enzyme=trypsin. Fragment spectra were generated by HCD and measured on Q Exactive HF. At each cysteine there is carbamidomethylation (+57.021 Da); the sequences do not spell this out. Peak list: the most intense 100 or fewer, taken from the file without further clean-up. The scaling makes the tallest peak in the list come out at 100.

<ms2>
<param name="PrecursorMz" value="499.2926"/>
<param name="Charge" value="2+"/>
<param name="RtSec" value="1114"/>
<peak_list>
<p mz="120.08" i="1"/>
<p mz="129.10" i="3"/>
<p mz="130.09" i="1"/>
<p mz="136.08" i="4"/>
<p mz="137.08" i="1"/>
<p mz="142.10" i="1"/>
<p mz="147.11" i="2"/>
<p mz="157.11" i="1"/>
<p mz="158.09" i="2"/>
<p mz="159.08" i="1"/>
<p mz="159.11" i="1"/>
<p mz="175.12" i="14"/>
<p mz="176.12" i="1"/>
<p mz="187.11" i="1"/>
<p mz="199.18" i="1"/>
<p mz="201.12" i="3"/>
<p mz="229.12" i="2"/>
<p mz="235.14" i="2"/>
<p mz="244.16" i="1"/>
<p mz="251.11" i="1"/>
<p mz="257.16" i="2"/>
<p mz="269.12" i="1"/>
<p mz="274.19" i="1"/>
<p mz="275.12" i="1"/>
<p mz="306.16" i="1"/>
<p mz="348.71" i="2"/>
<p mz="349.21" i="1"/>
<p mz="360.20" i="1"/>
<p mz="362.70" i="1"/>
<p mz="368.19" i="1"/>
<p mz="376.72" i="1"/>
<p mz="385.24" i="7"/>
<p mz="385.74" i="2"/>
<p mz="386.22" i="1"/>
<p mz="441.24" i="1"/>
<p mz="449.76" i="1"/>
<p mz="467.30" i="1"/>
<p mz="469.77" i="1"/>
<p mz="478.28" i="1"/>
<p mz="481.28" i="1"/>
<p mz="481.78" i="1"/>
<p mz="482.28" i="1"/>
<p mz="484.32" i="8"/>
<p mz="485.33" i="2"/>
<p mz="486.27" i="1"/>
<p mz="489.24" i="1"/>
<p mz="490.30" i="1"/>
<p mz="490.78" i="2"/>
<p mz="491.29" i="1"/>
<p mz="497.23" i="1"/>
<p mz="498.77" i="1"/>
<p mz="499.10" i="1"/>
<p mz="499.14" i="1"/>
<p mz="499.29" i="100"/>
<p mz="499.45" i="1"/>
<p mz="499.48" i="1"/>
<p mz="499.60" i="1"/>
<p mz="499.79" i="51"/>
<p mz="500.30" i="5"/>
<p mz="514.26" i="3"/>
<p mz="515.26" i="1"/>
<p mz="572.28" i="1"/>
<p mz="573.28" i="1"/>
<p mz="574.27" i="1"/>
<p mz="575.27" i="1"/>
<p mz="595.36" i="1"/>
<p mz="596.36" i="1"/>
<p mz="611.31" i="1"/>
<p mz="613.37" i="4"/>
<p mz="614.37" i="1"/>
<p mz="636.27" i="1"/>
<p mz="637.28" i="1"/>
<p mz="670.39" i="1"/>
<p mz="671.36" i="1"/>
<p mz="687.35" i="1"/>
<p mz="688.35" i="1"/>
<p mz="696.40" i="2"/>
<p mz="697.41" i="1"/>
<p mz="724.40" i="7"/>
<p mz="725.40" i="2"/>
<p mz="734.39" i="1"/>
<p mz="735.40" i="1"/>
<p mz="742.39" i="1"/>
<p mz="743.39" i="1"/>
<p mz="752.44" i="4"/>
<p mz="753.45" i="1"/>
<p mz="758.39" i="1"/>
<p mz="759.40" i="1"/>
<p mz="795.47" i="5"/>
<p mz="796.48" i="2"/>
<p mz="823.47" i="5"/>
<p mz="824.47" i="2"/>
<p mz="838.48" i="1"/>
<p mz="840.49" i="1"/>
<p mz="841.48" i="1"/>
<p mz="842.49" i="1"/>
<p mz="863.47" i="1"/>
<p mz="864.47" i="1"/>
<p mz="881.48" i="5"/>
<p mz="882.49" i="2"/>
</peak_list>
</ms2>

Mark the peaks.
157.11 y1-H2O
158.09 y1-NH3
175.12 y1
176.12 y1 iso1
201.12 a2
229.12 b2
257.16 y2-NH3
274.19 y2
306.16 b5^2+
362.70 b6^2+
368.19 b3-NH3
376.72 y6-NH3^2+
385.24 y6^2+
385.74 y6^2+ iso1
441.24 y7-NH3^2+
449.76 y7^2+
467.30 y4-NH3
484.32 y4
485.33 y4 iso1
486.27 a4
490.78 precursor-NH3^2+
491.29 precursor-NH3^2+ iso1
497.23 b4-NH3
499.29 precursor^2+
514.26 b4
515.26 b4 iso1
595.36 y5-H2O
596.36 y5-H2O iso1
611.31 b5
613.37 y5
614.37 y5 iso1
696.40 a6
697.41 a6 iso1
724.40 b6
725.40 b6 iso1
752.44 y6-NH3
753.45 y6-NH3 iso1
795.47 a7
796.48 a7 iso1
823.47 b7
824.47 b7 iso1
881.48 y7-NH3
882.49 y7-NH3 iso1

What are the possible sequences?
1. VEREPLVR (0.99)